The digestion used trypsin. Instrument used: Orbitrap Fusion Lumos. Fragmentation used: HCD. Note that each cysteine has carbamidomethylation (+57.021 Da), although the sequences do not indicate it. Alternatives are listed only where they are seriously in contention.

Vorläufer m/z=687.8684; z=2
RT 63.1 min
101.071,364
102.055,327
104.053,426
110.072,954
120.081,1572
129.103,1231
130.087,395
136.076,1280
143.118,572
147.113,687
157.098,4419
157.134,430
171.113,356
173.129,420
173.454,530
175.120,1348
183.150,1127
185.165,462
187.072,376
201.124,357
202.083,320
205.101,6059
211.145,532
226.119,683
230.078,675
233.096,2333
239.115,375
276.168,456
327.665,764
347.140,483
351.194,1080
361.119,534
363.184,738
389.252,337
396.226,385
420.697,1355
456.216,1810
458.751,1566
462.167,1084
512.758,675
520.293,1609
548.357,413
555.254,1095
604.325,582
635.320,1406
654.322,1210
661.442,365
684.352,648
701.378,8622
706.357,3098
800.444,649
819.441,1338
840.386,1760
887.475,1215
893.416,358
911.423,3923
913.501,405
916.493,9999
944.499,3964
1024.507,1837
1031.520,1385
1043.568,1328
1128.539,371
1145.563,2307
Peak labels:
y1-H2O	129.103
y1	147.113
a2	143.118
immonium M	104.053
y1-NH3	130.087
b2	171.113
immonium E	102.055
Suggested sequence: GLVASIEAADAMVK
Certainty: 45%
Runners-up: KDTLPESRQATK as its M+1 isotope, 5%; anything else, 50%
Neutral mass: 1373.722 Da